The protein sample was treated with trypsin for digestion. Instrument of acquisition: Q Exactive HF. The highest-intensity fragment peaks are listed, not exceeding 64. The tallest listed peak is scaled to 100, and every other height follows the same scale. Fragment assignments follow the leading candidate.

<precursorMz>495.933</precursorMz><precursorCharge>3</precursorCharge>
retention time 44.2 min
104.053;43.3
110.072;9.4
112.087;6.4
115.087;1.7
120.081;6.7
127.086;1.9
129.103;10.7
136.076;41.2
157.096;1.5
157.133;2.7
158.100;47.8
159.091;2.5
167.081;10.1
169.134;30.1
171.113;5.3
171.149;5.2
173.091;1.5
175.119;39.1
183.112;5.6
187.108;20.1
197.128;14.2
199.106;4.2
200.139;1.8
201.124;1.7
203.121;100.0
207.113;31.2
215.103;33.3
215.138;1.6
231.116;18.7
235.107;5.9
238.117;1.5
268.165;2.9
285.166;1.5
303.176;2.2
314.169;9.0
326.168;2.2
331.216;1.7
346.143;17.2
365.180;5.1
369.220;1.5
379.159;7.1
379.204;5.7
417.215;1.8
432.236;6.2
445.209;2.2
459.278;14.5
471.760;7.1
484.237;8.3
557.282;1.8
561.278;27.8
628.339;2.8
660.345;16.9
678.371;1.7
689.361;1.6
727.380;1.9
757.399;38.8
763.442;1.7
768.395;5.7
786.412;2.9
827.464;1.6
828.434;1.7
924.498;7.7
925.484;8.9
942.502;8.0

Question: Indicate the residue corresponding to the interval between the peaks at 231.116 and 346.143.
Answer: The spacing of 115.027 matches aspartate (D), whose residue mass is 115.027.

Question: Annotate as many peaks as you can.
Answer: {"y1": 175.119, "y2": 331.216, "y4": 459.278, "y9": 942.502, "y9 2+": 471.760, "y12 2+": 628.339, "b2": 231.116, "b3": 346.143, "b4": 445.209, "y5-NH3": 557.282, "y7-NH3": 727.380, "y8-NH3": 828.434, "y9-H2O": 924.498, "y9-NH3": 925.484, "a2": 203.121, "a4": 417.215, "internal GAR": 285.166, "internal VDV": 314.169, "internal PTGLD": 484.237, "Imm-M": 104.053, "Imm-R-NH3": 112.087}

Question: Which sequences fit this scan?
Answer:
  MVDVVPTGLDGARR (99%)
Another precursor seems to contribute: AYPVEWAR, charge 2, m/z 496.25; its peaks: b2 235.107, y3 432.236, y4 561.278, y5 660.345, y6 757.399